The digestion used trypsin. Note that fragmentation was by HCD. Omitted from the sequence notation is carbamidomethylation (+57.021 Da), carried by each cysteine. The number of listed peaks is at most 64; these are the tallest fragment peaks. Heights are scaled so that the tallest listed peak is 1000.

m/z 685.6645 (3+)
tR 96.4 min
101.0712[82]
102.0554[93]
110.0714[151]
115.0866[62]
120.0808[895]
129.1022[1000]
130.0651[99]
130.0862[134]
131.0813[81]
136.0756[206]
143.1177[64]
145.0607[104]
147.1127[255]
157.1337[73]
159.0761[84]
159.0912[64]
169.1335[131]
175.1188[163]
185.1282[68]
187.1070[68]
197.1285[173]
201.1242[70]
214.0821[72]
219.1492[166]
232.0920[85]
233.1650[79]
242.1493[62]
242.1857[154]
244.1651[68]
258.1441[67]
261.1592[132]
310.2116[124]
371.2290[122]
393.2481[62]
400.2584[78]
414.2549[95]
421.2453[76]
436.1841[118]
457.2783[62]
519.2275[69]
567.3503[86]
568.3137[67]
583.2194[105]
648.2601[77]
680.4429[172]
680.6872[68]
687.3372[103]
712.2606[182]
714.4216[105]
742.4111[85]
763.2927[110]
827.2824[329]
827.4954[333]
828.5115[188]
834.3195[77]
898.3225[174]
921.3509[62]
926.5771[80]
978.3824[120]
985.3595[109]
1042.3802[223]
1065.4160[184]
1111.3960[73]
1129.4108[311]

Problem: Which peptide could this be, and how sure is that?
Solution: LKEPVLFVSGSADEM[Oxidation]CEK [99%]

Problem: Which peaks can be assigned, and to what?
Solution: imm. E (102.0554), imm. F (120.0808), y1-H2O (129.1022), y1-NH3 (130.0862), int SA-CO (131.0813), int SG (145.0607), y1 (147.1127), int SA (159.0761), int PV-CO (169.1335), int VS (187.1070), int PV (197.1285), int SGS-H2O (214.0821), int SGS (232.0920), int LF-CO (233.1650), b2 (242.1857), y2-H2O (258.1441), int LF (261.1592), int PVL (310.2116), b3 (371.2290), b7++ (414.2549), y3 (436.1841), int PVLF (457.2783), b5 (567.3503), y4 (583.2194), y5-CH4SO (648.2601), b6 (680.4429), y5 (712.2606), y6-CH4SO (763.2927), y6 (827.2824), b7 (827.4954), y7 (898.3225), b8 (926.5771), y9-CH4SO (978.3824), y8 (985.3595), y9 (1042.3802), y10-CH4SO (1065.4160), y10-H2O (1111.3960), y10 (1129.4108)

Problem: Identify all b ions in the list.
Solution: b2, b3, b5, b6, b7 and b8.

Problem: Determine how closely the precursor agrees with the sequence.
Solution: The calculated m/z comes out at 685.6640, for an error of +0.8 ppm.